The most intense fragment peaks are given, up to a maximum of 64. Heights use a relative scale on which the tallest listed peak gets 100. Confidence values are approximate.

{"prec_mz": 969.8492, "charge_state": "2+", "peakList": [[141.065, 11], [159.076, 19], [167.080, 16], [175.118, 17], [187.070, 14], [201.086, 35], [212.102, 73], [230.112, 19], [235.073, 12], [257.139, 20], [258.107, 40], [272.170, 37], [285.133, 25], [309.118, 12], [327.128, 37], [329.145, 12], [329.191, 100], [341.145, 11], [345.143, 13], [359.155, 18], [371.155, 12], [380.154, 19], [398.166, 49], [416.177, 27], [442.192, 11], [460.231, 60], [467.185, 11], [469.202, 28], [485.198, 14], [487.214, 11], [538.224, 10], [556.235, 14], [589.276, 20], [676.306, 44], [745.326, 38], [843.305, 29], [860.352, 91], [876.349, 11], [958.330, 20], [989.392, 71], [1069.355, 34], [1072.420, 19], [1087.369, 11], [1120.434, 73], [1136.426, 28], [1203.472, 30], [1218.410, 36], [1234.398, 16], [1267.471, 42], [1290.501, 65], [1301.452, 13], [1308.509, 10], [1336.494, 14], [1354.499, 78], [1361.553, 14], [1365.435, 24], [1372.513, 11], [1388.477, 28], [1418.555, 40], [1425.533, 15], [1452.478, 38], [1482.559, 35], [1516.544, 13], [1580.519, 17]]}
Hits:
1) ASAEGASMM[+15.9949]EDS[+79.9663]SEMGPR: 50%
2) ASAEGASM[+15.9949]MEDS[+79.9663]SEMGPR: 40%
3) ASAEGASM[+15.9949]MEDSS[+79.9663]EMGPR: 5%
Too few site-determining ions to place the modification firmly.
Ion assignments (first sequence): {"y3": 329.191, "y8-H3PO4": 860.352, "y12-H3PO4": 1354.499, "b3-H2O": 212.102, "y9-H3PO4": 989.392, "y4": 460.231, "b5-H2O": 398.166, "y6": 676.306, "y11-H3PO4": 1267.471, "internal-AEG": 258.107, "y12": 1452.478, "y7-H3PO4": 745.326, "y2": 272.170, "internal-AE": 201.086, "y14-H3PO4": 1482.559, "y9-H2O": 1069.355, "y7": 843.305, "y12-CH4SO": 1388.477, "b6-H2O": 469.202, "y10-H3PO4": 1136.426, "b5": 416.177, "y11": 1365.435, "y8": 958.330, "y5": 589.276, "b3": 230.112, "b2": 159.076, "b4": 359.155, "y1": 175.118, "y14": 1580.519, "y10": 1234.398, "y13-H3PO4": 1425.533, "b7-H2O": 556.235, "internal-EG": 187.070, "y14-CH4SO": 1516.544, "internal-SAEG": 345.143, "y11-CH4SO": 1301.452, "internal-AEGA": 329.145, "y9": 1087.369, "b2-H2O": 141.065, "b6": 487.214, "b4-H2O": 341.145}

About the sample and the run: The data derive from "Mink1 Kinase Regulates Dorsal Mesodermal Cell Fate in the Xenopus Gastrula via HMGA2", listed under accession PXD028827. The sample was taken from Xenopus tropicalis. Sample conditions: material: whole embryo lysate, soluble fraction; genotype: wild type; treatment: uninjected control; time: stage 11.5. Measurements were performed with LTQ Orbitrap Elite as the instrument.